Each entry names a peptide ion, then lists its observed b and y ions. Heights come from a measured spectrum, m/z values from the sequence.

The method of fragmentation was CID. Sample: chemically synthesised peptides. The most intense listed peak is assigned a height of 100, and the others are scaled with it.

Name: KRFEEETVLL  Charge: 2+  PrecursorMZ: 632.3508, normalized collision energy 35
245.19:11 <y2>;
285.20:2 <b2>;
344.25:1 <y3>;
345.68:1 <b5++>;
410.20:3 <b6++>;
432.27:1 <b3>;
445.30:1 <y4>;
460.73:3 <b7++>;
510.26:54 <b8++>;
561.31:4 <b4>;
566.80:100 <b9++>;
568.30:1 <y9++>;
574.34:1 <y5>;
690.36:3 <b5>;
703.39:1 <y6>;
819.40:7 <b6>;
920.45:5 <b7>;
979.50:1 <y8>;
1019.52:27 <b8>;
1132.60:2 <b9>;
1135.60:4 <y9>

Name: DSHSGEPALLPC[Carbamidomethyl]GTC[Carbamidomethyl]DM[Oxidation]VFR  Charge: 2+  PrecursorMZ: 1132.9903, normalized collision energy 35
322.19:1 <y2>;
340.13:1 <b3>;
421.26:1 <y3>;
427.16:2 <b4>;
484.18:1 <b5>;
504.24:2 <b10++>;
552.77:1 <b11++>;
568.29:4 <y4>;
613.22:20 <b6>;
629.75:1 <y10++>;
632.78:1 <b12++>;
661.30:1 <b13++>;
683.32:1 <y5>;
686.30:1 <y11++>;
710.27:1 <b7>;
711.82:1 <b14++>;
742.84:1 <y12++>;
781.31:6 <b8>;
826.88:2 <y14++>;
843.35:1 <y6>;
849.35:1 <b16++>;
891.40:1 <y15++>;
894.40:22 <b9>;
919.92:1 <y16++>;
922.87:1 <b17++>;
944.40:1 <y7>;
963.43:2 <y17++>;
972.40:2 <b18++>;
1001.42:5 <y8>;
1007.48:71 <b10>;
1031.96:15 <y18++>;
1075.48:10 <y19++>;
1104.53:7 <b11>;
1161.45:2 <y9>;
1258.50:100 <y10>;
1264.56:2 <b12>;
1321.58:1 <b13>;
1371.59:29 <y11>;
1422.63:1 <b14>;
1484.67:7 <y12>;
1555.71:2 <y13>;
1582.66:1 <b15>;
1652.76:42 <y14>;
1697.69:6 <b16>;
1781.80:1 <y15>;
1838.82:3 <y16>;
1844.72:1 <b17>;
1925.86:3 <y17>;
1943.79:1 <b18>

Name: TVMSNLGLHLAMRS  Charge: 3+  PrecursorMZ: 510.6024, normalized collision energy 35
197.10:1 <y3++>;
201.12:9 <b2>;
262.15:1 <y2>;
289.16:1 <y5++>;
332.16:1 <b3>;
357.69:1 <y6++>;
393.19:1 <y3>;
414.23:1 <y7++>;
419.20:1 <b4>;
442.74:3 <y8++>;
464.23:1 <y4>;
477.25:1 <b9++>;
499.28:1 <y9++>;
533.24:1 <b5>;
533.79:1 <b10++>;
556.31:3 <y10++>;
569.31:1 <b11++>;
577.31:1 <y5>;
599.82:17 <y11++>;
634.83:1 <b12++>;
646.32:1 <b6>;
665.34:100 <y12++>;
703.34:1 <b7>;
712.88:1 <b13++>;
714.88:2 <y13++>;
816.43:1 <b8>;
827.46:1 <y7>;
884.48:1 <y8>;
953.49:1 <b9>;
997.56:1 <y9>;
1066.57:1 <b10>;
1111.60:1 <y10>;
1198.64:1 <y11>

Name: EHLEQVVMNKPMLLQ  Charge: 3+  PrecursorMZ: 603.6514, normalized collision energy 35
255.12:1 <b4++>;
260.16:4 <y2>;
267.11:1 <b2>;
319.15:1 <b5++>;
365.22:1 <y6++>;
368.68:1 <b6++>;
373.24:1 <y3>;
380.19:1 <b3>;
418.22:6 <b7++>;
422.24:1 <y7++>;
483.74:5 <b8++>;
487.76:7 <y8++>;
504.29:1 <y4>;
509.24:1 <b4>;
604.81:1 <b10++>;
637.29:2 <b5>;
650.86:1 <y11++>;
653.33:1 <b11++>;
715.38:1 <y12++>;
729.43:2 <y6>;
736.36:8 <b6>;
771.92:1 <y13++>;
775.40:26 <b13++>;
831.94:100 <b14++>;
835.43:7 <b7>;
840.45:1 <y14++>;
843.48:6 <y7>;
966.47:2 <b8>;
974.52:7 <y8>;
1073.58:1 <y9>;
1080.51:1 <b9>;
1208.61:1 <b10>

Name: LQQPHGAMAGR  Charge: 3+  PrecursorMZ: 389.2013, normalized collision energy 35
152.09:1 <y3++>;
175.12:2 <y1>;
217.61:2 <y4++>;
232.14:2 <y2>;
242.15:52 <b2>;
253.13:1 <y5++>;
281.64:2 <y6++>;
302.66:8 <b5++>;
303.18:7 <y3>;
331.17:5 <b6++>;
350.17:41 <y7++>;
370.21:14 <b3>;
398.70:21 <y8++>;
432.21:2 <b8++>;
434.22:8 <y4>;
462.73:100 <y9++>;
467.26:2 <b4>;
467.73:2 <b9++>;
496.24:3 <b10++>;
505.26:5 <y5>;
526.76:31 <y10++>;
562.28:16 <y6>;
604.32:1 <b5>;
661.34:1 <b6>;
699.34:3 <y7>;
732.38:1 <b7>;
796.39:2 <y8>;
863.42:1 <b8>

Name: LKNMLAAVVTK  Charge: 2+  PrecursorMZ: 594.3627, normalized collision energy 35
242.19:12 <b2>;
248.16:4 <y2>;
259.17:1 <y5++>;
336.20:1 <b6++>;
347.23:7 <y3>;
351.23:1 <y7++>;
356.23:8 <b3>;
416.75:1 <y8++>;
421.25:1 <b8++>;
446.30:4 <y4>;
473.77:6 <y9++>;
487.27:6 <b4>;
517.33:10 <y5>;
521.31:3 <b10++>;
537.82:15 <y10++>;
588.37:15 <y6>;
600.35:4 <b5>;
671.39:5 <b6>;
701.46:17 <y7>;
742.43:5 <b7>;
832.50:12 <y8>;
841.50:10 <b8>;
940.56:9 <b9>;
946.54:100 <y9>;
1041.61:6 <b10>;
1074.63:1 <y10>

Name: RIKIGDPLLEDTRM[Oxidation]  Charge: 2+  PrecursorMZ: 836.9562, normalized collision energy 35
270.19:1 <b2>;
322.15:1 <y2>;
398.29:2 <b3>;
423.20:16 <y3>;
447.22:1 <y7++>;
447.28:1 <b8++>;
511.37:4 <b4>;
538.23:3 <y4>;
553.26:3 <y9++>;
568.35:3 <b10++>;
568.39:3 <b5>;
638.32:2 <y11++>;
667.27:3 <y5>;
676.38:2 <b12++>;
683.42:100 <b6>;
702.36:2 <y12++>;
754.43:22 <b13++>;
780.36:7 <y6>;
780.47:7 <b7>;
893.44:1 <y7>;
893.56:1 <b8>;
990.49:81 <y8>;
1006.64:2 <b9>;
1105.52:1 <y9>;
1135.68:4 <b10>;
1162.54:1 <y10>;
1250.71:48 <b11>;
1275.62:1 <y11>;
1507.86:1 <b13>;
1516.80:1 <y13>

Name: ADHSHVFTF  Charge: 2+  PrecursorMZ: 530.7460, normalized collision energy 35
166.09:11 <y1>;
187.07:1 <b2>;
206.08:1 <b4++>;
267.13:29 <y2>;
274.61:1 <b5++>;
324.13:5 <b3>;
324.15:5 <b6++>;
369.18:1 <y6++>;
397.68:16 <b7++>;
411.16:2 <b4>;
414.20:10 <y3>;
437.71:20 <y7++>;
448.21:100 <b8++>;
495.23:10 <y8++>;
513.27:38 <y4>;
548.22:7 <b5>;
647.29:26 <b6>;
650.33:2 <y5>;
737.36:3 <y6>;
794.36:41 <b7>;
874.42:1 <y7>;
895.41:12 <b8>;
989.45:1 <y8>

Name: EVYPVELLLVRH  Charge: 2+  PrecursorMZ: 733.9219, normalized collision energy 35
229.12:3 <b2>;
312.18:18 <y2>;
375.75:1 <y6++>;
392.18:5 <b3>;
411.25:17 <y3>;
440.27:3 <y7++>;
489.23:4 <b4>;
524.33:30 <y4>;
538.33:100 <y9++>;
588.30:2 <b5>;
619.87:94 <y10++>;
637.41:21 <y5>;
656.39:4 <b11++>;
669.40:3 <y11++>;
717.35:4 <b6>;
750.50:17 <y6>;
830.43:4 <b7>;
879.54:18 <y7>;
943.51:7 <b8>;
978.61:6 <y8>;
1056.60:8 <b9>;
1075.66:65 <y9>;
1155.67:7 <b10>;
1238.73:7 <y10>;
1311.77:26 <b11>

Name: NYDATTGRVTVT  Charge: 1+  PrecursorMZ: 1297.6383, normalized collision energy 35
393.14:1 <b3>;
419.25:1 <y4>;
464.18:1 <b4>;
565.23:1 <b5>;
575.35:1 <y5>;
632.37:1 <y6>;
666.27:1 <b6>;
723.29:1 <b7>;
733.42:2 <y7>;
834.47:2 <y8>;
879.40:7 <b8>;
905.51:100 <y9>;
978.46:2 <b9>;
1020.53:6 <y10>;
1079.51:4 <b10>;
1178.58:22 <b11>;
1183.60:2 <y11>

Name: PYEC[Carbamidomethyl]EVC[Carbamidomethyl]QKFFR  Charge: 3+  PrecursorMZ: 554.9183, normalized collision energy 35
175.12:2 <y1>;
235.13:1 <y3++>;
261.12:19 <b2>;
299.18:1 <y4++>;
322.19:7 <y2>;
363.21:1 <y5++>;
390.17:13 <b3>;
443.22:17 <y6++>;
469.26:26 <y3>;
492.76:47 <y7++>;
550.20:1 <b4>;
557.28:1 <y8++>;
597.35:13 <y4>;
597.75:13 <b9++>;
637.29:37 <y9++>;
671.28:1 <b10++>;
679.24:16 <b5>;
701.82:100 <y10++>;
725.41:11 <y5>;
744.82:1 <b11++>;
778.31:10 <b6>;
783.35:81 <y11++>;
885.44:13 <y6>;
938.34:2 <b7>;
984.51:4 <y7>;
1066.40:2 <b8>;
1113.55:2 <y8>;
1194.49:1 <b9>;
1273.58:1 <y9>;
1341.56:1 <b10>

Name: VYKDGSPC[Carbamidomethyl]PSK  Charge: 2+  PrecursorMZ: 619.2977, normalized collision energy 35
234.14:1 <y2>;
263.14:3 <b2>;
331.20:10 <y3>;
338.16:1 <y6++>;
391.23:6 <b3>;
424.18:2 <y8++>;
488.23:95 <y9++>;
491.23:3 <y4>;
506.26:19 <b4>;
563.28:5 <b5>;
569.76:41 <y10++>;
588.28:31 <y5>;
650.31:5 <b6>;
675.31:5 <y6>;
732.33:38 <y7>;
747.37:1 <b7>;
847.36:100 <y8>;
907.40:10 <b8>;
975.46:21 <y9>;
1091.48:6 <b10>;
1138.52:1 <y10>